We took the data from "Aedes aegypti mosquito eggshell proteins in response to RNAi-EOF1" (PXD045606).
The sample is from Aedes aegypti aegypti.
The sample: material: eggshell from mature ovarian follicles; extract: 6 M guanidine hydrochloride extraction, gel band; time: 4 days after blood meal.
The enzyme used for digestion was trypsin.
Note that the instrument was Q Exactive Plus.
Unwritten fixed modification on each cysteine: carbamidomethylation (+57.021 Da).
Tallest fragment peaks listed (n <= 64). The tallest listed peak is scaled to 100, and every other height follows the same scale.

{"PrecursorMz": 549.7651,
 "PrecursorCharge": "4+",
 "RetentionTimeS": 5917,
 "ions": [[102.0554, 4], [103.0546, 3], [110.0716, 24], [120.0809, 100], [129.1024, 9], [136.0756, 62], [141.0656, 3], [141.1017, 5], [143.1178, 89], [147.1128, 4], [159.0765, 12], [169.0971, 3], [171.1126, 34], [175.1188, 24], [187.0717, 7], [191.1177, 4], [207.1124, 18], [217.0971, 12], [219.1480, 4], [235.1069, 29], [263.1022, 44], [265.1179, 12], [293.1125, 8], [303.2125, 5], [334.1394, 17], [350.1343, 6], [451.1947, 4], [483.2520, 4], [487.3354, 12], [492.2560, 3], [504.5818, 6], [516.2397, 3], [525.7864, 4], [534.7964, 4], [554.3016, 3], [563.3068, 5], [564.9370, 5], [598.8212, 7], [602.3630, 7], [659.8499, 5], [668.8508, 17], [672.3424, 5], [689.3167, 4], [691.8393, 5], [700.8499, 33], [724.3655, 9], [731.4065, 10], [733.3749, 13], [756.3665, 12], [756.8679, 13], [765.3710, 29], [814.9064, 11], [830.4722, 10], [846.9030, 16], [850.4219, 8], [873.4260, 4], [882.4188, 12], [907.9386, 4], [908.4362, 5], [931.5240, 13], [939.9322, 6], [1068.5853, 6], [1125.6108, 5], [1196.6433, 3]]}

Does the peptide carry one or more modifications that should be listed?
Affirmative: oxidation on M9.

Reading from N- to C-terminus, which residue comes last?
Residue: arginine (R).

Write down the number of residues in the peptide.
Number of residues: 20.

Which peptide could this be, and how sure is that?
#1 AVFDAYEGM[Oxidation]AGHTVEDAIKR	firm

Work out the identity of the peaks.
{"immonium F": 120.08, "a(2)": 143.12, "immonium Y": 136.08, "int. FD": 263.10, "b(2)": 171.11, "y(13)++": 700.85, "int. AY": 235.11, "y(14)++": 765.37, "immonium H": 110.07, "y(1)": 175.12, "int. AY-CO": 207.11, "y(13)-CH4SO++": 668.85, "int. FDA": 334.14, "y(15)++": 846.90, "y(8)": 931.52, "y(14)-CH4SO++": 733.37, "y(14)-NH3++": 756.87, "int. DA-CO": 159.08, "y(14)-H2O++": 756.37, "y(16)++": 882.42, "y(4)": 487.34, "int. YE-CO": 265.12, "y(15)-CH4SO++": 814.91, "y(6)": 731.41, "y(7)": 830.47, "y(16)-CH4SO++": 850.42, "int. YE": 293.11, "y(11)++": 598.82, "y(5)": 602.36, "int. DA": 187.07, "int. DAY": 350.13, "y(17)++": 939.93, "y(9)": 1068.59, "y(17)-CH4SO++ isotope": 908.44, "y(10)++": 563.31, "y(10)": 1125.61, "y(12)++": 672.34, "y(13)-H2O++": 691.84, "y(15)+++": 564.94, "y(2)": 303.21, "y(17)-CH4SO++": 907.94, "y(9)-H2O++": 525.79, "y(9)++": 534.80, "immonium E": 102.06, "y(16)-H2O++": 873.43, "y(11)": 1196.64, "y(10)-H2O++": 554.30}

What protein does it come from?
Annexin (AaeL_AAEL011302, A0A1S4FST7), residues 214 to 233 (shared; other genes: 1).

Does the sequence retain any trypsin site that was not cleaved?
1; cleavage was missed after K19.

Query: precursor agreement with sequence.
The error is -0.2 ppm, given a calculated m/z of 549.7652.